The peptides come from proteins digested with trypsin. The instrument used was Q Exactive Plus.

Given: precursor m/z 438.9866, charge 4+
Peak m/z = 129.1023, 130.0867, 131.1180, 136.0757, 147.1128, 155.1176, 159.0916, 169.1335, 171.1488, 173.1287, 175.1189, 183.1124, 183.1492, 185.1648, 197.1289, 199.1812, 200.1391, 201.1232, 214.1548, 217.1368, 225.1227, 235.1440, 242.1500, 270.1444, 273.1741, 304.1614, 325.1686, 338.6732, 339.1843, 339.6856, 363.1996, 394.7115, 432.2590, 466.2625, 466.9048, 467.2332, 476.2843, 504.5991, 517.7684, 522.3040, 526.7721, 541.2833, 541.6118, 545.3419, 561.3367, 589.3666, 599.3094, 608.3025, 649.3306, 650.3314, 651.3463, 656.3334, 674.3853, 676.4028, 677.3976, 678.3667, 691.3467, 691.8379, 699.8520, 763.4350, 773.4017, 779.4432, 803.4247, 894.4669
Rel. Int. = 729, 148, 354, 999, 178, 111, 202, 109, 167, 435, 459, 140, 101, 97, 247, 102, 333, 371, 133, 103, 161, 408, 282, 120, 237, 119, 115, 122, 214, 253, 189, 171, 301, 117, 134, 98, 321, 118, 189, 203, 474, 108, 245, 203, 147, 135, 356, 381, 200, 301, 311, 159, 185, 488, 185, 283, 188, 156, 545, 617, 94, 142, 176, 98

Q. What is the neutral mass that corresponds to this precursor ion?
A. Taking the proton mass 1.00728 off the m/z and then multiplying by 4 gives 1751.917 Da.

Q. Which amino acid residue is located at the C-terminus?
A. R, that is, arginine.

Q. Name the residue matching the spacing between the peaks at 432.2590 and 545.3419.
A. Difference 113.0829, in line with leucine or isoleucine (L/I) (residue mass 113.0841).

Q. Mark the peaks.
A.
- 175.1189: y1
- 304.1614: y2
- 432.2590: y3
- 545.3419: y4
- 273.1741: y4^2
- 674.3853: y5
- 803.4247: y6
- 466.2625: y7^2
- 599.3094: y9^2
- 656.3334: y10^2
- 699.8520: y11^2
- 466.9048: y11^3
- 504.5991: y12^3
- 242.1500: b2
- 691.3467: y11-17^2
- 225.1227: b2-17
- 338.6732: b6-17^2
- 214.1548: a2

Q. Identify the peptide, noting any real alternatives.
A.
* LQISNHEKEELKER 99%
Probable second peptide in the scan: ISSLLTSR/2 at m/z 438.76, with b2 201.1232, y3 363.1996, y4 476.2843, y5 589.3666, y6 676.4028, y7 763.4350